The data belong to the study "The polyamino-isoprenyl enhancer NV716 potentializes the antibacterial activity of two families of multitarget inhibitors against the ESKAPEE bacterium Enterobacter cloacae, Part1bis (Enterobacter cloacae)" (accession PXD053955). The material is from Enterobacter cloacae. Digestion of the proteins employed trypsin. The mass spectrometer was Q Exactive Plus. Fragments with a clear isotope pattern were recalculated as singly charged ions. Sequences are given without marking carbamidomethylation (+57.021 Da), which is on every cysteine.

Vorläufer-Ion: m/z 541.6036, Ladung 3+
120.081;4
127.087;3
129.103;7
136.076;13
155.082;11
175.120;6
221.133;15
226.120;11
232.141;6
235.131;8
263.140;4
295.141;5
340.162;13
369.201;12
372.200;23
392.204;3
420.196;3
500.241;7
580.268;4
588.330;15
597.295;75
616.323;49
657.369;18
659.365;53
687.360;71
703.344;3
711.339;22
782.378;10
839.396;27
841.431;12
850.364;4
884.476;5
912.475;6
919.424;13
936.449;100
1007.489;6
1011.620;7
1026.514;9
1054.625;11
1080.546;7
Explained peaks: 175.120 y1, 232.141 y2, 369.201 y3, 500.241 y4, 597.295 y5, 711.339 y6, 782.378 y7, 839.396 y8, 936.449 y9, 1007.489 y10, 372.200 b4, 235.131 b5(2+), 616.323 b6, 687.360 b7, 841.431 b9, 912.475 b10, 1026.514 b11, 580.268 y5-NH3, 919.424 y9-NH3, 588.330 a6, 659.365 a7, 884.476 a10, 127.087 internal PG-CO, 155.082 internal PG, 226.120 internal APG, 340.162 internal PGAN, 120.081 immonium F
Top hit: RGGTPFAPGANPMHGR
Estimated probability: 0.99
Molecular formula: C69H107N25O19S
Mass error: -0.4 ppm
Bonds covered: 12 of 15
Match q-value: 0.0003
Order taken from the database: R1-T4